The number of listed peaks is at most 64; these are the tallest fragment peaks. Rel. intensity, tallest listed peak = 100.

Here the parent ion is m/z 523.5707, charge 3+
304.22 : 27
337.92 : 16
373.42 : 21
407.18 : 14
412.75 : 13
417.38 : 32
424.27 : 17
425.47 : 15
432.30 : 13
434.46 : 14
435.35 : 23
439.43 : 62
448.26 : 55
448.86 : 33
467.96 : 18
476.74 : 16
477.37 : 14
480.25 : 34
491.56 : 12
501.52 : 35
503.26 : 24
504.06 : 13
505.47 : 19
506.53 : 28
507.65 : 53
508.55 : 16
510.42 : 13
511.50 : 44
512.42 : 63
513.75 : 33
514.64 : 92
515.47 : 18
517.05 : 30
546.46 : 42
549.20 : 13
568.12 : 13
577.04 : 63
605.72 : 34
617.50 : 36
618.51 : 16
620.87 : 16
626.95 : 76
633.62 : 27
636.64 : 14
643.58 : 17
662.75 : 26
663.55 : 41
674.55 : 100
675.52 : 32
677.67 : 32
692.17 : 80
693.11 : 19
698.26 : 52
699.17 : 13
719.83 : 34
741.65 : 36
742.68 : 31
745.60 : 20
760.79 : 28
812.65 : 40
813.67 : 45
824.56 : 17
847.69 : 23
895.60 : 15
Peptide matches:
- SHYGDYTAGAELER	0.99
Precursor error: -0.0 ppm
Share of listed intensity explained: 38%
Backbone bonds with an ion: 9 of 13
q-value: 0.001
Neutral mass: 1567.690 Da
Peptide ends: one end was not made by the enzyme
Stretches of unproven order: H2-D5, Y6-T7
Labelled peaks: 304.22 -> y2 | 417.38 -> y3 | 546.46 -> y4 | 617.50 -> y5 | 674.55 -> y6 | 337.92 -> y6(2+) | 745.60 -> y7 | 373.42 -> y7(2+) | 505.47 -> y9(2+) | 741.65 -> y13(2+) | 824.56 -> b7 | 412.75 -> b7(2+) | 895.60 -> b8 | 448.26 -> b8(2+) | 476.74 -> b9(2+) | 512.42 -> b10(2+) | 577.04 -> b11(2+) | 633.62 -> b12(2+) | 698.26 -> b13(2+) | 467.96 -> b9-H2O(2+) | 568.12 -> b11-H2O(2+) | 618.51 -> y5 isotope | 675.52 -> y6 isotope

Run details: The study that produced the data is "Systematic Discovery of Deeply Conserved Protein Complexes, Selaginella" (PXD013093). The sample analysed here came from Selaginella moellendorffii. Digested with trypsin. Instrument of acquisition: Orbitrap Fusion Lumos. Fragment m/z values are accurate only to about 0.5.